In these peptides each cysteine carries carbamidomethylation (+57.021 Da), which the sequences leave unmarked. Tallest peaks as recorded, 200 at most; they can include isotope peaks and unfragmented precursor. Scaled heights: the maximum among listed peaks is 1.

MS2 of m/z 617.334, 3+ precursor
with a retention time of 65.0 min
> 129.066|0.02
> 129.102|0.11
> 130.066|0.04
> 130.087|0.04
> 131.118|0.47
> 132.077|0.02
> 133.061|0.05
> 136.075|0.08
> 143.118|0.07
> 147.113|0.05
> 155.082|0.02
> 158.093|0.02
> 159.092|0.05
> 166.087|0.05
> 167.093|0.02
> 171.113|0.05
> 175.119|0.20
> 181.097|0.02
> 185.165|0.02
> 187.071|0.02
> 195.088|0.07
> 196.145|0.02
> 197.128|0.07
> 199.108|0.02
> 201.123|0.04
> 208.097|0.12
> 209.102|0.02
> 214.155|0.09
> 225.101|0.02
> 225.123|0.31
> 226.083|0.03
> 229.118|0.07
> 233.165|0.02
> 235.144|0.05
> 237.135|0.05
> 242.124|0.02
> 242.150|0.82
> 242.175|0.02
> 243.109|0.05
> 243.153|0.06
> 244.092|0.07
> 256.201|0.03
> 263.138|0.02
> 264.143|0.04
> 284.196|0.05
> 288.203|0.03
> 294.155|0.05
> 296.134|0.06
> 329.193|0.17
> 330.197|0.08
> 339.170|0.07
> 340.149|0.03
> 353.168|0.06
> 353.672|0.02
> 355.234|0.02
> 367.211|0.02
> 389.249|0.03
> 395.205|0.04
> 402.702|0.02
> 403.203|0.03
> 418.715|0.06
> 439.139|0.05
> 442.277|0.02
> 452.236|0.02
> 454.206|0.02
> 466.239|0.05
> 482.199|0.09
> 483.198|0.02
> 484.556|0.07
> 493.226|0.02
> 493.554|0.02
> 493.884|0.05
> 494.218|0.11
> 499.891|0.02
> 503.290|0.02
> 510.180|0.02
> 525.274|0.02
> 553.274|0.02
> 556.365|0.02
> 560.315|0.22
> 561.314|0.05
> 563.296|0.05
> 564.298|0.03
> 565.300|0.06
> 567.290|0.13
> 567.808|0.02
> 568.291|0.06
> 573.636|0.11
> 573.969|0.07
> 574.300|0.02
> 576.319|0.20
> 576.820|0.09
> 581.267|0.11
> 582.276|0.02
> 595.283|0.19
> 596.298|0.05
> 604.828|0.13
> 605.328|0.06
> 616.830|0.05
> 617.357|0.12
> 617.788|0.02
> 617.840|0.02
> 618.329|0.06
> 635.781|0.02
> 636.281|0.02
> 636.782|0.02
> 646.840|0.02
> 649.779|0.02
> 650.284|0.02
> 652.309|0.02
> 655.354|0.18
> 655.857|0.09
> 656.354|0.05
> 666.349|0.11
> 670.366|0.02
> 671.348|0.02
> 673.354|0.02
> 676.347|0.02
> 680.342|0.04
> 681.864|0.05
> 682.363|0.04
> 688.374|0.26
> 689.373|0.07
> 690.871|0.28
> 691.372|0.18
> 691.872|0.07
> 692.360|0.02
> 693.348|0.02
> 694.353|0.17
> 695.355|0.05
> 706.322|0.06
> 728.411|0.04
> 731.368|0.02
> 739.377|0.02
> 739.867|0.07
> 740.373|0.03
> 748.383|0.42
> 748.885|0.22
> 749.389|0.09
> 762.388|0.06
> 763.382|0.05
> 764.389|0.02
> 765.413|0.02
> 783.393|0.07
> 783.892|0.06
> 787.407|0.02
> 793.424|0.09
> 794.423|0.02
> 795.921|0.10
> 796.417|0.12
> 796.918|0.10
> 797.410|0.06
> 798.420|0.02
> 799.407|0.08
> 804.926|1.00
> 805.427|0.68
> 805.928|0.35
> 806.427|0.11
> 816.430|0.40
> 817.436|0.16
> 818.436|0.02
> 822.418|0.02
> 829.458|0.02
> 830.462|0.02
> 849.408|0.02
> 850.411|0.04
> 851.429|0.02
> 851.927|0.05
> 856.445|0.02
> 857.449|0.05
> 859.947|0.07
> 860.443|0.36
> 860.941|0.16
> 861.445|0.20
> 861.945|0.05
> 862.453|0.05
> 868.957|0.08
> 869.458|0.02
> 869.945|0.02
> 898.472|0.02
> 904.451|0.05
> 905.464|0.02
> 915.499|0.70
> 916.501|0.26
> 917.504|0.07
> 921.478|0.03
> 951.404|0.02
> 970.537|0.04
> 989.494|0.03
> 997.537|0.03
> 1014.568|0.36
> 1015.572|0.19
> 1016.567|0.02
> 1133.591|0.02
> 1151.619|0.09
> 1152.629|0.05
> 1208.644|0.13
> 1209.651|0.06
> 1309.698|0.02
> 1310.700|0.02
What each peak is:
175.12: y1 +R
288.20: y2 +L
389.25: y3 +T
503.29: y4 +N
560.32: y5 +G
688.37: y6 +Q
816.43: y7 +Q
915.50: y8 +V
1014.57: y9 +V
1151.62: y10 +H
576.32: y10(2+)
1208.64: y11 +G
604.83: y11(2+)
1309.70: y12 +T
655.35: y12(2+)
690.87: y13(2+) +A
748.38: y14(2+) +D
804.93: y15(2+) +L
868.96: y16(2+) +Q
242.15: b2 +IQ
355.23: b3 +L
418.72: b8(2+)
158.09: y1-17
670.37: y6-18
671.35: y6-17
799.41: y7-17
898.47: y8-17
997.54: y9-17
567.81: y10-17(2+)
646.84: y12-17(2+)
681.86: y13-18(2+)
739.38: y14-18(2+)
739.87: y14-17(2+)
795.92: y15-18(2+)
796.42: y15-17(2+)
859.95: y16-18(2+)
860.44: y16-17(2+)
225.12: b2-17
214.16: a2
167.09: int GH-28
187.07: int DA
195.09: int GH
201.12: int LD-28
229.12: int LD
237.14: int HV
294.16: int GHV
296.13: int TGH
395.21: int TGHV
243.15: b2 isotope
561.31: y5 isotope
576.82: y10(2+) isotope
605.33: y11(2+) isotope
655.86: y12(2+) isotope
656.35: y12(2+) 2nd isotope
682.36: y13-18(2+) isotope
689.37: y6 isotope
691.37: y13(2+) isotope
691.87: y13(2+) 2nd isotope
740.37: y14-17(2+) isotope
748.89: y14(2+) isotope
749.39: y14(2+) 2nd isotope
796.92: y15-17(2+) isotope
805.43: y15(2+) isotope
805.93: y15(2+) 2nd isotope
806.43: y15(2+) 3rd isotope
817.44: y7 isotope
818.44: y7 2nd isotope
860.94: y16-17(2+) isotope
861.45: y16-17(2+) 2nd isotope
861.95: y16-17(2+) 3rd isotope
869.46: y16(2+) isotope
916.50: y8 isotope
917.50: y8 2nd isotope
1015.57: y9 isotope
1016.57: y9 2nd isotope
1152.63: y10 isotope
1209.65: y11 isotope
1310.70: y12 isotope
Best hit: IQLDATGHVVQQGNTLR
Estimated confidence: secure
Alternatives: none in contention
Modifications: none
Molecular formula: C78H132N26O26
Matched intensity: 66%
Source protein: Xaa-Pro dipeptidyl-peptidase C-terminal domain-containing protein (NEMVEDRAFT_v1g136834, A7SXL0)
Position in protein: 490-506
Organism: Nematostella vectensis
Measured neutral mass: 1848.980 Da

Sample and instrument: Sampled organism(s): Nematostella vectensis. Digestion was done with trypsin. These are HCD spectra acquired on Q Exactive.